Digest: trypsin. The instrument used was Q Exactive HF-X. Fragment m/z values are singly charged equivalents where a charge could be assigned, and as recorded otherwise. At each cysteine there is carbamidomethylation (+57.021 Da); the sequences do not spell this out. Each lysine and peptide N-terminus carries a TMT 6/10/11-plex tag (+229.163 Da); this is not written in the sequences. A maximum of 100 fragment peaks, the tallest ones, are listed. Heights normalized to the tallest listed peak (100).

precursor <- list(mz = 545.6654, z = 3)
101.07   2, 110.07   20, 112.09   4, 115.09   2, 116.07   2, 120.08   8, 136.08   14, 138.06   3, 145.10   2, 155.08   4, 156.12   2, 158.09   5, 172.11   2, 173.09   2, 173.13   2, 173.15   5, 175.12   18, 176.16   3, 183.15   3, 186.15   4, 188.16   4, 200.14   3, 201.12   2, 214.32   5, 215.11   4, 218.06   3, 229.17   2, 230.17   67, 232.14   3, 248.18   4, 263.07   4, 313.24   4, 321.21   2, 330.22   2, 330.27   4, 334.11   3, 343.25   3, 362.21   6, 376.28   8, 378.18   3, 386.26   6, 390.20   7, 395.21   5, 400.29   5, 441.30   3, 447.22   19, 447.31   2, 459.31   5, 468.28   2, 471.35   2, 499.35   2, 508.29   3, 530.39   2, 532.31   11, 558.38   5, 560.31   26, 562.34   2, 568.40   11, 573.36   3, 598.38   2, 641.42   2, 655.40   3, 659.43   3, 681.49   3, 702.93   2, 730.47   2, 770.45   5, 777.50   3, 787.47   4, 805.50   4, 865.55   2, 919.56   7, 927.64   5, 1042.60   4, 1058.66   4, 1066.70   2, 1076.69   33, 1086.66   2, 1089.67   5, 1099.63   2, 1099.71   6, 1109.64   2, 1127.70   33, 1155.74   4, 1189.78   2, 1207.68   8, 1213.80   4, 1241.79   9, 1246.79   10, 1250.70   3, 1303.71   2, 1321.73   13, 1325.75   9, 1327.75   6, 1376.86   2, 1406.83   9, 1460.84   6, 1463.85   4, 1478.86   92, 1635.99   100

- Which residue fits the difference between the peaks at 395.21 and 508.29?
  The separation is 113.08, consistent with leucine or isoleucine (L/I) at residue mass 113.08.

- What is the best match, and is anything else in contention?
  CGLPIKIYGR [99%]

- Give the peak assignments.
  [(112.09, "Imm-R-NH3"), (136.08, "Imm-Y"), (158.09, "y1-NH3"), (175.12, "y1"), (215.11, "y2-NH3"), (230.17, "intact tag"), (232.14, "y2"), (362.21, "a1"), (378.18, "y3-NH3"), (390.20, "b1"), (395.21, "y3"), (447.22, "b2"), (508.29, "y4"), (532.31, "a3"), (560.31, "b3"), (568.40, "int. PIK"), (681.49, "int. LPIK"), (770.45, "b5"), (865.55, "y5"), (1058.66, "y7-NH3"), (1099.71, "a6"), (1127.70, "b6")]